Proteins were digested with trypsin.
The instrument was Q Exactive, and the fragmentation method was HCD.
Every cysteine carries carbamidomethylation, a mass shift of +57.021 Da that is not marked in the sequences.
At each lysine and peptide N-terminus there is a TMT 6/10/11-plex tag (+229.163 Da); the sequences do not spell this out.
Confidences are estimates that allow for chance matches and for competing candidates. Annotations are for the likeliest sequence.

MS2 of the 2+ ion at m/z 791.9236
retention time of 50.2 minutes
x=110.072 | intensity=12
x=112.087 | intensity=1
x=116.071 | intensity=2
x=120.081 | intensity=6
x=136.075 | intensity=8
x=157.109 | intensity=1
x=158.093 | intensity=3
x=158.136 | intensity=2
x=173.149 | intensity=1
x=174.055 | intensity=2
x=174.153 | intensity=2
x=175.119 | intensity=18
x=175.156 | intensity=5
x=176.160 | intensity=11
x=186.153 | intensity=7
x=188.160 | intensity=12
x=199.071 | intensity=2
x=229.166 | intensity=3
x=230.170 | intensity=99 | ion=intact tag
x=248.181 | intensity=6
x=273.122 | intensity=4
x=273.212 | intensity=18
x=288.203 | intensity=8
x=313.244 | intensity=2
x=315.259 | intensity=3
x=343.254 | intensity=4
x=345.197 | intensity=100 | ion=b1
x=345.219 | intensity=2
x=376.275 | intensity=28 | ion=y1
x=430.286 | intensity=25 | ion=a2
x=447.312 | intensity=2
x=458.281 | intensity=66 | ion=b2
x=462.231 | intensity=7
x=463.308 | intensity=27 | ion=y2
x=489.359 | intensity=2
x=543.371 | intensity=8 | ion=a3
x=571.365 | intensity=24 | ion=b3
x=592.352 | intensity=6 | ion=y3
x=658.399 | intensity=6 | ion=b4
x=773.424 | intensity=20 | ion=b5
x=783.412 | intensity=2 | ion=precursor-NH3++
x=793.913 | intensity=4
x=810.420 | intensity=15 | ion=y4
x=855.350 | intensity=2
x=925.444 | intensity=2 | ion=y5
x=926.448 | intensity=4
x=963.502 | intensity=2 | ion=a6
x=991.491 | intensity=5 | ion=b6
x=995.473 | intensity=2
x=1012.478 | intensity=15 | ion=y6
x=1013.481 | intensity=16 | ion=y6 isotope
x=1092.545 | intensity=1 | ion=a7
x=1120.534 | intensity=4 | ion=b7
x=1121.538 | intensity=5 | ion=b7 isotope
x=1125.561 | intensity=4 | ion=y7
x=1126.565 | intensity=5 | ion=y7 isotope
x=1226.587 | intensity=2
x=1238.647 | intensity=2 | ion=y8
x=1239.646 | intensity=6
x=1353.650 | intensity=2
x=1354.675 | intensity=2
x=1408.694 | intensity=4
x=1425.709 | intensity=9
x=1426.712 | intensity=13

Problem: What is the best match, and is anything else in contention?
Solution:
#1 DLISDW(diox)ESK | probable

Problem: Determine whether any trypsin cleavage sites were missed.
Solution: Count: 0.